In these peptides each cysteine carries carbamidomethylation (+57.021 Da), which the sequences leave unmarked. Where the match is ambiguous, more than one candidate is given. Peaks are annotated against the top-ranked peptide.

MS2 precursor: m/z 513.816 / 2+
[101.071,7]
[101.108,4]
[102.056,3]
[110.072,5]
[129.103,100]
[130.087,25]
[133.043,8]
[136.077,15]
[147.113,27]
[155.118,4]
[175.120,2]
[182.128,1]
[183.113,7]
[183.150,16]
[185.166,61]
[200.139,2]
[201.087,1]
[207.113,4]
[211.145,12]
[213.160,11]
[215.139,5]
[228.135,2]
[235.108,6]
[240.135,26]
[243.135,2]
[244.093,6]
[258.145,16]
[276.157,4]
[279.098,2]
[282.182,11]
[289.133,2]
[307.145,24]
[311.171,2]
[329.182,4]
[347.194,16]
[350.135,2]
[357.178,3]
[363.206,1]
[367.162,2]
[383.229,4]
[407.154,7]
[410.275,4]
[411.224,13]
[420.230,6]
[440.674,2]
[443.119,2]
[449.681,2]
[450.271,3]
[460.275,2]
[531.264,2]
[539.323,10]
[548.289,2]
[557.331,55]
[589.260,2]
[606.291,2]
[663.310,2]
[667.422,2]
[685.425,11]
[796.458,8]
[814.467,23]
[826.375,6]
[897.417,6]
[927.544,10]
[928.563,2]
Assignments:
mz,ion
147.113,y(1)
276.157,y(2)
347.194,y(3)
460.275,y(4)
557.331,y(5)
685.425,y(6)
814.467,y(7)
927.544,y(8)
213.160,b(2)
129.103,y(1)-18
130.087,y(1)-17
258.145,y(2)-18
329.182,y(3)-18
539.323,y(5)-18
667.422,y(6)-18
796.458,y(7)-18
185.166,a(2)
183.150,int PI-28
201.087,int AE
211.145,int PI
215.139,int IE-28
243.135,int IE
282.182,int PIA
410.275,int KPIA
411.224,int PIAE
101.108,immonium K
102.056,immonium E
Potential peptides:
* VIEKPIAEK [0.99]
Modifications: none | Elemental formula: C47H83N11O14 | Calculated mass: 1025.6121 Da | Bond coverage: 8 of 8 | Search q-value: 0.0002 | Protein match: DUF2225 domain-containing protein (HMPREF9195_01828, A0AA87TED6)
Likely also present: KAYDQLCK/2 at m/z 513.26, with b(2) 200.139, y(2) 307.145, b(3) 363.206, y(3) 420.230, y(4) 548.289, b(5) 606.291, y(5) 663.310, y(6) 826.375, y(7) 897.417

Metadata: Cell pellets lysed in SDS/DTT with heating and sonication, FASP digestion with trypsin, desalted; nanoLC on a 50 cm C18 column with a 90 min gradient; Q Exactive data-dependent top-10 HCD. Recorded for this sample: organism: Treponema sp. T19; material: cell pellet. The enzyme used for digestion was trypsin. For these measurements the instrument was Q Exactive.